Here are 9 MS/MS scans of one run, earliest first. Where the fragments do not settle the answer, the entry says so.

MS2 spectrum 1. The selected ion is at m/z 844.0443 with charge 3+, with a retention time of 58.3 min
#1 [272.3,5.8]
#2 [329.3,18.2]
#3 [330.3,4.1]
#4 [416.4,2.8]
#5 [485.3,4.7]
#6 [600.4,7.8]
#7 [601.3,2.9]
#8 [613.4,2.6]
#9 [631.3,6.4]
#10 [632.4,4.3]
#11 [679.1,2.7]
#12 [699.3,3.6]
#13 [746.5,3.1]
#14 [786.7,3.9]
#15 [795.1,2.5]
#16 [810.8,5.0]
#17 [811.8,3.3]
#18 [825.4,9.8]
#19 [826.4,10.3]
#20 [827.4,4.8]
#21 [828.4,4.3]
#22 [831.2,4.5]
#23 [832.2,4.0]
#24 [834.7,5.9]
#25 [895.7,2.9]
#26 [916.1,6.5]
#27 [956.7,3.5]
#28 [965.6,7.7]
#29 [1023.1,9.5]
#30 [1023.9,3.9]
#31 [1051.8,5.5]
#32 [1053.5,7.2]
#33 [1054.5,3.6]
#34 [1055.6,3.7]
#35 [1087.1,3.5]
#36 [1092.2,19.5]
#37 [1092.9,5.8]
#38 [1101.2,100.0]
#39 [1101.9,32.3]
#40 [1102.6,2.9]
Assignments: y3 = 329.3, y5 = 485.3, y6 = 600.4, y6 isotope = 601.3, b5 = 613.4, b15^2+ = 916.1, b16^2+ = 965.6, b17^2+ = 1023.1, b18^2+ = 1051.8, b19-H2O^2+ = 1092.2, b19^2+ = 1101.2
Possible sequences: {"KQQEVEEDQEEEAEEVDGVPGR as its M+1 isotope": "90%"}
Molecular formula: C102H161N29O46 | Explained intensity: 54%

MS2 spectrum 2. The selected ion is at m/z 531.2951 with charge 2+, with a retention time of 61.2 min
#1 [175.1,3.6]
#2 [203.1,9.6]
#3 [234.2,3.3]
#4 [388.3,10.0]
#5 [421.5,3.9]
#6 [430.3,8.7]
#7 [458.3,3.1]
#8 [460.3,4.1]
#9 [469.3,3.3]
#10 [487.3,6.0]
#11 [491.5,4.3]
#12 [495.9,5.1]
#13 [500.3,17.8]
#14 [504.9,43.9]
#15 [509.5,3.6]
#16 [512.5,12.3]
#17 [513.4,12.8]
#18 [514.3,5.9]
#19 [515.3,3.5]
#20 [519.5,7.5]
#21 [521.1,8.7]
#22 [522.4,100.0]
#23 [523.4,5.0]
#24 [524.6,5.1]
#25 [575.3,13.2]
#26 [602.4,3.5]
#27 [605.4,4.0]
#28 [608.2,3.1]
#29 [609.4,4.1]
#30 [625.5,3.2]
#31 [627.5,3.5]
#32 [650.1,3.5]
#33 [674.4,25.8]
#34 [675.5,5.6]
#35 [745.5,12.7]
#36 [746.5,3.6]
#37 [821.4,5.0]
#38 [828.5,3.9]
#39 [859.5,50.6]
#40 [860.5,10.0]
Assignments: a2 = 175.1, b2 = 203.1, y2 = 234.2, b4 = 388.3, y8^2+ = 430.3, y4 = 460.3, b5-H2O = 469.3, b5 = 487.3, parent-H2O^2+ = 522.4, y5 = 575.3, b6 = 602.4, y6 = 674.4, y6 isotope = 675.5, y7 = 745.5, y7 isotope = 746.5, b8 = 828.5, y8 = 859.5, y8 isotope = 860.5
Possible sequences: {"TTNAVN(deam)LLSK": "99%"}
Molecular formula: C45H80N12O17 | Explained intensity: 62% | Organism: Magallana gigas

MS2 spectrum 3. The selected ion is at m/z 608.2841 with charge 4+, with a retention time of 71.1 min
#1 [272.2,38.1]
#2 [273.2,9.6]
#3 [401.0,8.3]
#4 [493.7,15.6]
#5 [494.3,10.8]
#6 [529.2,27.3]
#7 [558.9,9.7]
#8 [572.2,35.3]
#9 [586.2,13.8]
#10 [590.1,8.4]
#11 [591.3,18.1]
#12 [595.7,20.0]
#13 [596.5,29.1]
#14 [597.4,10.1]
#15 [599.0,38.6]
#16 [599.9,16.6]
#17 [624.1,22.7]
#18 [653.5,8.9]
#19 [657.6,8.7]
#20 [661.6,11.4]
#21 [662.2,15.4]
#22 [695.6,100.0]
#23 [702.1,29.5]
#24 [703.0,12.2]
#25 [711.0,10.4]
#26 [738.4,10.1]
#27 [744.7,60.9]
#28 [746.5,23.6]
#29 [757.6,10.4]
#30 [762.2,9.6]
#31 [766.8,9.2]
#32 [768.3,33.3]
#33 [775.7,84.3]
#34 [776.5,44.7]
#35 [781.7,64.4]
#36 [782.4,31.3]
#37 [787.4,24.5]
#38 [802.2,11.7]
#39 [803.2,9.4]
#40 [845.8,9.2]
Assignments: no assignments
Possible sequences: no confident match

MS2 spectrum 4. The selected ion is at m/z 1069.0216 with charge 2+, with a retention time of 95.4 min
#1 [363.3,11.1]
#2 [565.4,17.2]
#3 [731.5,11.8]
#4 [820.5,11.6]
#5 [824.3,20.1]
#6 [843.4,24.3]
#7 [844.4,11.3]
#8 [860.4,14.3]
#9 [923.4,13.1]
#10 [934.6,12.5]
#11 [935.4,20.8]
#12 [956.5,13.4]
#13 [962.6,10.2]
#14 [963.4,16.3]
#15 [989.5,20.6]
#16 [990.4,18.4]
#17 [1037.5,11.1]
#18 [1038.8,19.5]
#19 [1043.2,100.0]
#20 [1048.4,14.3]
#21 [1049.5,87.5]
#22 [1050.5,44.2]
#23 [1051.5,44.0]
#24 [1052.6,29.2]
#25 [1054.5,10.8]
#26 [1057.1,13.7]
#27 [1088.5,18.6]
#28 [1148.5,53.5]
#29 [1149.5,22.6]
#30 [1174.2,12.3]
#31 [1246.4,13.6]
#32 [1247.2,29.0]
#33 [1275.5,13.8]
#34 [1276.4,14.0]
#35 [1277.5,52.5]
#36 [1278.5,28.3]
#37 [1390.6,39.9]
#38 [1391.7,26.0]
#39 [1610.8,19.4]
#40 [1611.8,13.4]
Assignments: y3 = 363.3, y7 = 820.5, b8-NH3 = 843.4, b8-NH3 isotope = 844.4, b8 = 860.4, y8 = 935.4, y17^2+ = 963.4, b9 = 989.5, y9 = 1049.5, y9 isotope = 1050.5, b10 = 1088.5, y10 = 1148.5, y10 isotope = 1149.5, y11 = 1277.5, y11 isotope = 1278.5, y12 = 1390.6, y12 isotope = 1391.7, y14 = 1610.8, y14 isotope = 1611.8
Possible sequences: {"LVNEAGYLEVNN(deam)DTLQSTR": "50%", "LVNEAGYLEVN(deam)NDTLQSTR": "40%", "LVNEAGYLEVNNDTLQ(deam)STR": "5%"}
Positional isomers that this scan does not fully resolve.

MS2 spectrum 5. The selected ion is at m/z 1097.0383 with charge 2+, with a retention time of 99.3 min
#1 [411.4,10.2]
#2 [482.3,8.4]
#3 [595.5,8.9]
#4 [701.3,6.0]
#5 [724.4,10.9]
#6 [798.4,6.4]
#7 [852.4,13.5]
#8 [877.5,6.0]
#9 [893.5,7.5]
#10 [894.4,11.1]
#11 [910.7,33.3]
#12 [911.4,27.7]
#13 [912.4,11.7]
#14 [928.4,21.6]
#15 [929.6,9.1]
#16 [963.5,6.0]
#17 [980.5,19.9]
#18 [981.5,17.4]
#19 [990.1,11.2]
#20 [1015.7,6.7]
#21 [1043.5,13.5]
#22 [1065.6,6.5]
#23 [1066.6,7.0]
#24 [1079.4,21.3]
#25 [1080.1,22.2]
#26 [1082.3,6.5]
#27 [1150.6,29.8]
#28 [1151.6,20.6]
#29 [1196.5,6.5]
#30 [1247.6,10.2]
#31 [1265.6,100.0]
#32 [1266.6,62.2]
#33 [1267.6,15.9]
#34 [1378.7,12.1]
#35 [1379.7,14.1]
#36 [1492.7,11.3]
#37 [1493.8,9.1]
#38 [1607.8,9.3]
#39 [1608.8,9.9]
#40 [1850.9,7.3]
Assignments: y3 = 411.4, y4 = 482.3, y5 = 595.5, b6 = 701.3, y6 = 724.4, b7-NH3 = 798.4, y7 = 852.4, b8-NH3 = 911.4, b8-NH3 isotope = 912.4, b8 = 928.4, b8 isotope = 929.6, y8-NH3 = 963.5, y8 = 980.5, y17^2+ = 990.1, b9 = 1043.5, y10 = 1150.6, y10 isotope = 1151.6, b11-NH3 = 1196.5, y11-H2O = 1247.6, y11 = 1265.6, y11 isotope = 1266.6, y12 = 1378.7, y13 = 1492.7, y13 isotope = 1493.8, y14 = 1607.8, y14 isotope = 1608.8, y16 = 1850.9
Possible sequences: {"LTQNEDNLN(deam)GLQQELATYK": "98%"}
Molecular formula: C93H149N25O36 | Explained intensity: 73%

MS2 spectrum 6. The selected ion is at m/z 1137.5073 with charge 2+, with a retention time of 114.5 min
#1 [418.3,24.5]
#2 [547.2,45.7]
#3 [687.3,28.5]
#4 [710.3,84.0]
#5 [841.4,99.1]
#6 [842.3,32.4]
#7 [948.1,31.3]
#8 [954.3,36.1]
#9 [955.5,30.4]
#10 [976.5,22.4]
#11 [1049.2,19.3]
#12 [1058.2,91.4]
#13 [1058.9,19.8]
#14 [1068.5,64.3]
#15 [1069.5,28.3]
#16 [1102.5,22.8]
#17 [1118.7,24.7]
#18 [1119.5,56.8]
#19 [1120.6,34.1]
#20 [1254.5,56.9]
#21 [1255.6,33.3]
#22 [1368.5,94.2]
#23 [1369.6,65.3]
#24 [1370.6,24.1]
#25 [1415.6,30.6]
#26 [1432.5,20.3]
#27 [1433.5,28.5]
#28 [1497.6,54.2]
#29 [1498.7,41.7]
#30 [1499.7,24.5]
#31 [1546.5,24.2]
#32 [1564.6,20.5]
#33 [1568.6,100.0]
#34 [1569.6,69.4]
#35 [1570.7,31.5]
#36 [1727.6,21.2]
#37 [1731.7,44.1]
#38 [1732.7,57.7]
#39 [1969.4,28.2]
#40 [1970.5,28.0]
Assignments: y4 = 418.3, y5 = 547.2, b6-H2O = 687.3, y6 = 710.3, y7 = 841.4, y7 isotope = 842.3, y16^2+ = 948.1, y8 = 954.3, y17^2+ = 976.5, y18^2+ = 1058.2, y9 = 1068.5, y9 isotope = 1069.5, y11 = 1254.5, y11 isotope = 1255.6, y12 = 1368.5, y12 isotope = 1369.6, b13 = 1432.5, y13 = 1497.6, y13 isotope = 1498.7, b14-NH3 = 1546.5, y14 = 1568.6, y14 isotope = 1569.6, y15 = 1731.7, y15 isotope = 1732.7
Possible sequences: {"SAYGYYAENDANLMYEIGTK as its M+1 isotope": "60%", "SAYGYYAEN(deam)DANLMYEIGTK": "25%", "SAYGYYAENDAN(deam)LMYEIGTK": "10%"}
The 1 Da shift has two readings: isotope or deamidation.

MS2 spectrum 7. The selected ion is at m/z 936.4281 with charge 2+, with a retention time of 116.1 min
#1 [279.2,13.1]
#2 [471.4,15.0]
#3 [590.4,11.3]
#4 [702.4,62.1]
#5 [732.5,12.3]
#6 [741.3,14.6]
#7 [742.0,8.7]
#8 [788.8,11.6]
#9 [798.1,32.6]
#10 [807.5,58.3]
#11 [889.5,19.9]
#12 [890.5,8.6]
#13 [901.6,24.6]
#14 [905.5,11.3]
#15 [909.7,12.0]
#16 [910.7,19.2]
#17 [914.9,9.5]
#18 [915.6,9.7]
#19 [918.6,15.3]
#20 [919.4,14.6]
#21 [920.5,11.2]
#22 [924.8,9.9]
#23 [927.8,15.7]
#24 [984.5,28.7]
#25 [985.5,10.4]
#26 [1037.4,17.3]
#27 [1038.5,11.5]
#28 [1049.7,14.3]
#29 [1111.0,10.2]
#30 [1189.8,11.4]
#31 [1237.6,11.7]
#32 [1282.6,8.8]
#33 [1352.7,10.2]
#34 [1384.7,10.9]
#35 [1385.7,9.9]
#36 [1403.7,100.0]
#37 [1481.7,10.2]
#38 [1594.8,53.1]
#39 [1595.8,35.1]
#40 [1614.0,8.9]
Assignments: b4-NH3 = 471.4, y6 = 590.4, a7 = 807.5, y10 = 1037.4, y10 isotope = 1038.5, y12 = 1237.6, b11 = 1282.6, b12-NH3 = 1352.7, y13 = 1384.7, y13 isotope = 1385.7
Possible sequences: {"YPNIFSIGDC(cam)N(deam)SAPTSK": "50%"}

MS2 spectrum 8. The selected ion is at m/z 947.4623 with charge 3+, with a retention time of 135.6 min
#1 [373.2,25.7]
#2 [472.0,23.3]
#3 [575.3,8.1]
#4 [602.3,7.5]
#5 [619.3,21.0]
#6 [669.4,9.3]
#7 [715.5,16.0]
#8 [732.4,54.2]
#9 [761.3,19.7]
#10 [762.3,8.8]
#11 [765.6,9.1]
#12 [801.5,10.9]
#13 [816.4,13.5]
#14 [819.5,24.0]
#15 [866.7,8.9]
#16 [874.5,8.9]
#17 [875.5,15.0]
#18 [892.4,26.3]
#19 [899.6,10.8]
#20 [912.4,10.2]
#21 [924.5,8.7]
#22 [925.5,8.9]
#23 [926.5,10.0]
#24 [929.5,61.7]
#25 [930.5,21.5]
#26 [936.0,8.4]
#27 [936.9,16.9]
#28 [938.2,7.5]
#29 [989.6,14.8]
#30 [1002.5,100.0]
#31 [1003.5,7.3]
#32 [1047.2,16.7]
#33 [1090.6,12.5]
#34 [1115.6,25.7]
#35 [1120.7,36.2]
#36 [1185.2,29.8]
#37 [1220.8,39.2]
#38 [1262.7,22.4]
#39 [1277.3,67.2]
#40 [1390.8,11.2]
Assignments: a3 = 373.2, y8^2+ or b4 = 472.0, y6 = 732.4, b13^2+ = 761.3, y13^2+ = 765.6, y8-H2O = 924.5, y8-NH3 = 925.5, y17^2+ or b17-H2O^2+ = 989.6, y18^2+ = 1047.2, y19^2+ = 1120.7, y20^2+ = 1185.2, y21^2+ = 1220.8, y22^2+ = 1277.3
Possible sequences: {"C(pam)ILAEFDYNGNPLETFPIDQGKER": "40%"}

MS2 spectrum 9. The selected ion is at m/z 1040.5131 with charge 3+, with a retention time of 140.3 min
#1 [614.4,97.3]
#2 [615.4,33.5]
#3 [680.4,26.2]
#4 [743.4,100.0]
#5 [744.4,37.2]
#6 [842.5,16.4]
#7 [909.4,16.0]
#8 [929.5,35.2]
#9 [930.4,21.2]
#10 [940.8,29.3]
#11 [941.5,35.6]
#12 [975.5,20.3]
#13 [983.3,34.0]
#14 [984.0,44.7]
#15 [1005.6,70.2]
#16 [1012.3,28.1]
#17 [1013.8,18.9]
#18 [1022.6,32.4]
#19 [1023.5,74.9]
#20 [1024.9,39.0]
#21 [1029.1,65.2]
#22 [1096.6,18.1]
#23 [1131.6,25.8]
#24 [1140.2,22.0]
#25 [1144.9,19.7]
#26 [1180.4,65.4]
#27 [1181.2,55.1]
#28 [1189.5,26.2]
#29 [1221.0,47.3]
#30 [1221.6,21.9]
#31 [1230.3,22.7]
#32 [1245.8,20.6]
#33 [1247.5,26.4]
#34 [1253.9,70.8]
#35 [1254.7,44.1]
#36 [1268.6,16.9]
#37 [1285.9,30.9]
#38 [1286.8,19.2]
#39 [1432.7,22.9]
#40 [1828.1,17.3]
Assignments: y5 = 614.4, y5 isotope = 615.4, b5 = 680.4, y6 = 743.4, y6 isotope = 744.4, y7 = 842.5, y8 = 929.5, y8 isotope = 930.4, b16^2+ = 975.5, b20-H2O^2+ = 1180.4, b20^2+ = 1189.5, y21^2+ = 1221.0, b21^2+ = 1253.9, y11-NH3 = 1268.6
Possible sequences: {"EQFQFPQNNLC(pam)ITSIDIQSVEPVDQR": "35%"}

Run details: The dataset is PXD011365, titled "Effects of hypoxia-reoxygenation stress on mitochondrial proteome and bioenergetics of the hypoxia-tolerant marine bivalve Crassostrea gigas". Origin (species): Magallana gigas. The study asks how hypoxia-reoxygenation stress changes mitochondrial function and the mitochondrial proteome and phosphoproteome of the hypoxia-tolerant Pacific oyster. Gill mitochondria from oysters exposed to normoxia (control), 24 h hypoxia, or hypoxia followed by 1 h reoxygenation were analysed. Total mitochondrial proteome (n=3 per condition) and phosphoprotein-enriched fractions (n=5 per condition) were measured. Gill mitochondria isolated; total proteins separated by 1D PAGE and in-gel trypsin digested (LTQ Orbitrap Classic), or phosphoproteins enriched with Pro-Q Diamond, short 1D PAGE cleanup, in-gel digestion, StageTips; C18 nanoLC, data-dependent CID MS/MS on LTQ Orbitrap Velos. Recorded for this sample: material: gill mitochondria; extract: phosphoprotein-enriched mitochondrial proteins. The proteins were cleaved with trypsin. Precursors were fragmented using CID. Fragment m/z values are accurate only to about 0.5.